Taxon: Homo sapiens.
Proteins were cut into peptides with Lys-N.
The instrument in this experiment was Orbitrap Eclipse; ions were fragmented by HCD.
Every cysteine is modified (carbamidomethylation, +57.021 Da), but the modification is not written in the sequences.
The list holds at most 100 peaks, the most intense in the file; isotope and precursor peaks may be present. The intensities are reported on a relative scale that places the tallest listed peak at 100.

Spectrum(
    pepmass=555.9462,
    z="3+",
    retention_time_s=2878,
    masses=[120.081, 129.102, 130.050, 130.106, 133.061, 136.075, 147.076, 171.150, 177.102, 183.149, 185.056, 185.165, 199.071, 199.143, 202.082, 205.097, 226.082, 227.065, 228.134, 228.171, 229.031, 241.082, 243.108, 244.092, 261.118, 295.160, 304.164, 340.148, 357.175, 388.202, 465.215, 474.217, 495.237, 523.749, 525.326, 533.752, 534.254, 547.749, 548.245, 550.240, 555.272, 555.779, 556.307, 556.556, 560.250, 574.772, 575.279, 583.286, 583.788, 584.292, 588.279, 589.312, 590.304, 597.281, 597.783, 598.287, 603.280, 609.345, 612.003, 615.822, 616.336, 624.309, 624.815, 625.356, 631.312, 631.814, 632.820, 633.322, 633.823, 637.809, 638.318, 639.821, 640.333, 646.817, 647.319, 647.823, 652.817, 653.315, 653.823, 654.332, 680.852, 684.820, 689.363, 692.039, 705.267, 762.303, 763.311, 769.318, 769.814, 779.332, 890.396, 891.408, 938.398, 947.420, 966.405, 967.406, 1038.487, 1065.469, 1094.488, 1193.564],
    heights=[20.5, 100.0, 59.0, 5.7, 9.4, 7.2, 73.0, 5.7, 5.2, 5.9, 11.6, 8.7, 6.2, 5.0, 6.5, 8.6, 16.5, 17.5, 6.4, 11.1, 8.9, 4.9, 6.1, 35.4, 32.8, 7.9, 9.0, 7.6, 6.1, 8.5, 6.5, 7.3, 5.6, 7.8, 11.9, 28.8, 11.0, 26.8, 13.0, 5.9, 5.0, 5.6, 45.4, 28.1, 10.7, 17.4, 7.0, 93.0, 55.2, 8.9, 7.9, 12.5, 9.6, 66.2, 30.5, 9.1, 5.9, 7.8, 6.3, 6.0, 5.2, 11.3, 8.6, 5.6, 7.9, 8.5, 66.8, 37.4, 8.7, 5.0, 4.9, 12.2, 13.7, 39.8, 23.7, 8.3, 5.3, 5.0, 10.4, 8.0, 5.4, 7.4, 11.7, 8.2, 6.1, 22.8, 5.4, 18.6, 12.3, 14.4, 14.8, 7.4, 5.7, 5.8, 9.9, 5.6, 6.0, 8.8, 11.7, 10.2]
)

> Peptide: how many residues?
15 amino acid residues.

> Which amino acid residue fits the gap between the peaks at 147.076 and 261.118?
They sit 114.042 apart, and that matches asparagine (N) (residue mass 114.043).

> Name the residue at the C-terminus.
Glutamine (Q).

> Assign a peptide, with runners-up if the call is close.
KVCGDSDKGFVVINQ
How sure: very strong
Lower-ranked matches: -

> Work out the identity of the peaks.
mz,ion
120.081,immonium F
130.050,y_1-NH3
147.076,y_1
228.171,b_2
243.108,y_2-H2O
244.092,y_2-NH3
261.118,y_2
304.164,internal GFV
357.175,y_3-NH3
388.202,b_3
465.215,b_9-H2O²⁺
474.217,b_9²⁺
547.749,b_10²⁺
560.250,b_5
588.279,b_11-H2O²⁺
597.281,b_11²⁺
597.783,b_11²⁺ isotope
598.287,b_11²⁺ 2nd isotope
631.312,y_12-NH3²⁺
631.814,y_12-NH3²⁺ isotope
637.809,b_12-H2O²⁺
639.821,y_12²⁺
646.817,b_12²⁺
647.319,b_12²⁺ isotope
647.823,b_12²⁺ 2nd isotope
762.303,b_7
763.311,b_7 isotope
890.396,b_8
947.420,b_9
1094.488,b_10
1193.564,b_11

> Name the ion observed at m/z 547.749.
Assignment for m/z 547.749: b_10²⁺, i.e. the first 10 residues (KVCGDSDKGF), charge 2+.

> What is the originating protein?
T-complex protein 1 subunit zeta (CCT6A, P40227), residues 280 to 294.

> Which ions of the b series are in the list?
b2, b3, b5, b7, b8, b9, b10, b11 and b12.